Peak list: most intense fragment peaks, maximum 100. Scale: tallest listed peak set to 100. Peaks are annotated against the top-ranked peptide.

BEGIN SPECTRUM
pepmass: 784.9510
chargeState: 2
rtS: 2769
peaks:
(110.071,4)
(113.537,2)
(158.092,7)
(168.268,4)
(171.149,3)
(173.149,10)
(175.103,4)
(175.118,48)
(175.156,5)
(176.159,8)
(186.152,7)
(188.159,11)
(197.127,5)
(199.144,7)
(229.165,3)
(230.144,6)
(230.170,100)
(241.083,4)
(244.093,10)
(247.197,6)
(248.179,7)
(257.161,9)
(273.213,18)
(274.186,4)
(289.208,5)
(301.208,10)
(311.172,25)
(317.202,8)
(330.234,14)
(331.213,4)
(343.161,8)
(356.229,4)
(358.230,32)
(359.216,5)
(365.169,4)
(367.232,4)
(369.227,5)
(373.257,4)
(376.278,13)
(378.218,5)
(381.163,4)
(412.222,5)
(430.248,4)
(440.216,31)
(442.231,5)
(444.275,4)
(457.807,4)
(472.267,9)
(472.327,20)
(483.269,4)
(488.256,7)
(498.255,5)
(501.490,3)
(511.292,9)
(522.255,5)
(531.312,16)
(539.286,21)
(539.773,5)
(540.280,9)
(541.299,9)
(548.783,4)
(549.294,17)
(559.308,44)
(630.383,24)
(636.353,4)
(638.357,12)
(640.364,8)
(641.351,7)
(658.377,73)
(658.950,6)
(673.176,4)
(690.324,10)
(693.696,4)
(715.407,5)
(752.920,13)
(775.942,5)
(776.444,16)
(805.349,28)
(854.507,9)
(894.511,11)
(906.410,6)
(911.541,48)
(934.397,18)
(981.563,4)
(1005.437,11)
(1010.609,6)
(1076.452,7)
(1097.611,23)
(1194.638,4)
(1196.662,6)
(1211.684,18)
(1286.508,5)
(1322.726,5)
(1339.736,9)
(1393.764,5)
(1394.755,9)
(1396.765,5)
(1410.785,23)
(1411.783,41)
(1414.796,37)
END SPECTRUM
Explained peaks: 230.17: intact tag | 658.38: b(4) | 911.54: y(8) | 175.12: y(1) | 559.31: b(3) | 358.23: b(1) | 440.22: int. PVNE | 311.17: int. PVN | 630.38: a(4) | 1097.61: y(10) | 539.29: int. PVNEV | 472.33: y(4) | 1211.68: y(11) | 776.44: precursor-NH3(2+) | 531.31: a(3) | 330.23: a(1) | 638.36: int. PVNEVV | 894.51: y(8)-NH3 | 472.27: b(2) | 854.51: b(6) | 541.30: b(3)-H2O | 257.16: y(2)-NH3 | 343.16: int. VNE | 640.36: b(4)-H2O | 641.35: b(4)-NH3 | 158.09: y(1)-NH3 | 1196.66: b(9) | 1010.61: y(9) | 715.41: y(6) | 442.23: int. VNEV | 775.94: precursor-H2O(2+) | 274.19: y(2) | 373.26: y(3) | 356.23: y(3)-NH3 | 1194.64: y(11)-NH3 | 444.28: a(2)
Rank 1: [+229.1629]-QNSVPVNEVVVR (confidence 99%)
Molecular formula: C65[13C]4H118N19[15N]O21
Mass error: -0.7 ppm
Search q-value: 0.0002
From protein: Pentatricopeptide repeat-containing protein 1, mitochondrial (Ptcd1, Q8C2E4)
Organism: Mus musculus
Observed mass: 1567.887 Da
Order not fixed by the main ion series: P5-V6, N7-E8

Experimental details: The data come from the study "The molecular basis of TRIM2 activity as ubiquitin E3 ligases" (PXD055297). Species listed for the study: Homo sapiens and Mus musculus. Recorded for this sample: method: TMT isobaric labelling, high pH reversed-phase fractionation, nanoLC-MS/MS DDA; fraction: fraction 7. Digestion: trypsin. Fragmentation type: HCD.